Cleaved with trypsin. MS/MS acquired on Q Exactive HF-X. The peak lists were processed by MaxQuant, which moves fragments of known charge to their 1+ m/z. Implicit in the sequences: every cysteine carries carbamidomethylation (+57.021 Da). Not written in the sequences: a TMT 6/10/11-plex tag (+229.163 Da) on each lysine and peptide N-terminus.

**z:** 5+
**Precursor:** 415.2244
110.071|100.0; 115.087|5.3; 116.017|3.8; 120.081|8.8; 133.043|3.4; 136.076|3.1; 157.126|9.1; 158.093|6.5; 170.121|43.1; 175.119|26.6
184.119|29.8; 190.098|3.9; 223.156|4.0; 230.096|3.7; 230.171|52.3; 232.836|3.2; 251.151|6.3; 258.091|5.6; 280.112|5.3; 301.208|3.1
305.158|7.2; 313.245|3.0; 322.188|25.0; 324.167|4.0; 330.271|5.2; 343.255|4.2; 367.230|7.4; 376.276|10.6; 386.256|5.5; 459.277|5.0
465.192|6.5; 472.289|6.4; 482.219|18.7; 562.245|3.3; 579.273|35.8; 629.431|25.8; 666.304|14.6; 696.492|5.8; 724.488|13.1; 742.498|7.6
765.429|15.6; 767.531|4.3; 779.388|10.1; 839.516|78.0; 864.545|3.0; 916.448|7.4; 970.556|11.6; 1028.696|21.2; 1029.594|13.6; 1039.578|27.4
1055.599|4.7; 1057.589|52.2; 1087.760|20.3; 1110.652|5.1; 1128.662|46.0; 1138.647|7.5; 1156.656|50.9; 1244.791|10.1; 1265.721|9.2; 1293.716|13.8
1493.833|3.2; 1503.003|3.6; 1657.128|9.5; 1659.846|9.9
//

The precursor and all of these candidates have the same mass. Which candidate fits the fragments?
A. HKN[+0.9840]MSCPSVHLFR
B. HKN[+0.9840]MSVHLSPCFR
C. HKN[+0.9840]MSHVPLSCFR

Option B: HKN[+0.9840]MSVHLSPCFR. Matches (b and y ions) = 8 for A, 16 for B and 11 for C.

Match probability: 99%
Peak assignments: 175.119 -> y_1 +R | 322.188 -> y_2 +F | 482.219 -> y_3 +C | 579.273 -> y_4 +P | 666.304 -> y_5 +S | 779.388 -> y_6 +L | 916.448 -> y_7 +H | 367.230 -> b_1 +H | 184.119 -> b_1^2+ | 724.488 -> b_2 +K | 839.516 -> b_3 +N[+0.9840] | 970.556 -> b_4 +M | 1057.589 -> b_5 +S | 1156.656 -> b_6 +V | 1293.716 -> b_7 +H | 1493.833 -> b_9 +LS | 158.093 -> y_1-NH3 | 305.158 -> y_2-NH3 | 465.192 -> y_3-NH3 | 562.245 -> y_4-NH3 | 1039.578 -> b_5-H2O | 1138.647 -> b_6-H2O | 696.492 -> a_2 | 1029.594 -> a_5 | 1128.662 -> a_6 | 1265.721 -> a_7 | 223.156 -> int. HL-CO | 230.096 -> int. PC-CO | 251.151 -> int. HL | 258.091 -> int. PC | 324.167 -> int. SVH | 110.071 -> H immonium | 120.081 -> F immonium | 133.043 -> C(cam) immonium | 230.171 -> tag ion